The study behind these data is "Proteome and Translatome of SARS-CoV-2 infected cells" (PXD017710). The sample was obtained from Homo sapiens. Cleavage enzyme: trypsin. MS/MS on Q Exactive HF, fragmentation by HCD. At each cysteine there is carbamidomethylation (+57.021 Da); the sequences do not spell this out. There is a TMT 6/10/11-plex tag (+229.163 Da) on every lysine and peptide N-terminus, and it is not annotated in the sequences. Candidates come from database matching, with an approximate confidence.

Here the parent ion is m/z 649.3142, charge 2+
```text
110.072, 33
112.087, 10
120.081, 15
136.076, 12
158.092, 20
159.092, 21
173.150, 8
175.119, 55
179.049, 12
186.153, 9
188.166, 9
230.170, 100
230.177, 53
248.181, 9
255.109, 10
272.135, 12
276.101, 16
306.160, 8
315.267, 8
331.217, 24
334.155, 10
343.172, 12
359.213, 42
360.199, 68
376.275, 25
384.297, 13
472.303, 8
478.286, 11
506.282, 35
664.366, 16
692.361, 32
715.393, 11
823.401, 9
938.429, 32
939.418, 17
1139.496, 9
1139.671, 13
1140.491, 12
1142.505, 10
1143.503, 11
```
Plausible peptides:
1. EFWMDANR - 0.99
Monoisotopic mass: 1296.6124 Da
Mass error: +1.1 ppm
Share of listed intensity explained: 65%
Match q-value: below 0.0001
Protein: Erbin (ERBIN, Q96RT1)
Location: 211-218
Taxon: Homo sapiens
Measured neutral mass: 1296.614 Da
Peaks accounted for: 112.087 -> immonium R-NH3 | 120.081 -> immonium F | 158.092 -> y1-NH3 | 159.092 -> immonium W | 175.119 -> y1 | 230.170 -> whole tag | 272.135 -> y2-NH3 | 306.160 -> internal-FW-CO | 331.217 -> a1 | 334.155 -> internal-FW | 343.172 -> y3-NH3 | 359.213 -> b1 | 360.199 -> y3 | 478.286 -> a2 | 506.282 -> b2 | 664.366 -> a3 | 692.361 -> b3 | 823.401 -> b4 | 938.429 -> b5 | 939.418 -> y7